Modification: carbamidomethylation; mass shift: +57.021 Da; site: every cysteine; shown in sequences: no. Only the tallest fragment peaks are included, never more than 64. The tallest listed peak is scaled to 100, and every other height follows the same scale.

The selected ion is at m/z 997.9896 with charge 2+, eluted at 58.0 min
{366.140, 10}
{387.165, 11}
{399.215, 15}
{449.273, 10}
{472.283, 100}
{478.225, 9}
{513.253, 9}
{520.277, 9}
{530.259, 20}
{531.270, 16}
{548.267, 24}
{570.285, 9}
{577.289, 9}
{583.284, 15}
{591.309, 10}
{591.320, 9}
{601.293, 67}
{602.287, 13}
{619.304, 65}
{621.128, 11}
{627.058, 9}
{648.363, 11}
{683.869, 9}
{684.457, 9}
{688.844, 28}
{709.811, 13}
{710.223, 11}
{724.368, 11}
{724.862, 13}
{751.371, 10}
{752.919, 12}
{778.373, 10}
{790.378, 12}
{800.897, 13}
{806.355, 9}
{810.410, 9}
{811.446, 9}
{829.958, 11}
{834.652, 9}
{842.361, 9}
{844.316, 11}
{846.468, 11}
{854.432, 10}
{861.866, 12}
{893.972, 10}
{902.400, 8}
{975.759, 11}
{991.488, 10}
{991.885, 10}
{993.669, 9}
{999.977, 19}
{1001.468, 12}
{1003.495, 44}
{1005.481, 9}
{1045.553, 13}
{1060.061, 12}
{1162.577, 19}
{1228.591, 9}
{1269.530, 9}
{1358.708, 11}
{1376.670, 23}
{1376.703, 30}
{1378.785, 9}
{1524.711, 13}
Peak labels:
399.215,b4-18
472.283,y4
520.277,a5
530.259,b5-18
548.267,b5
591.309,a6
601.293,b6-18
619.304,b6
688.844,y12(2+)
724.368,y13(2+)
1003.495,y9
1162.577,b11-18
1376.703,y12
Putative peptide: TLTTMAPYLSTEDVPLSR - 60%
Precursor neutral mass: 1993.965 Da

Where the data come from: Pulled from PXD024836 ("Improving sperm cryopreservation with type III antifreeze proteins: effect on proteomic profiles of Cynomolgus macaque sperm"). Sample details: organism: Macaca fascicularis; material: sperm. The protease used was trypsin. MS instrument: timsTOF Pro.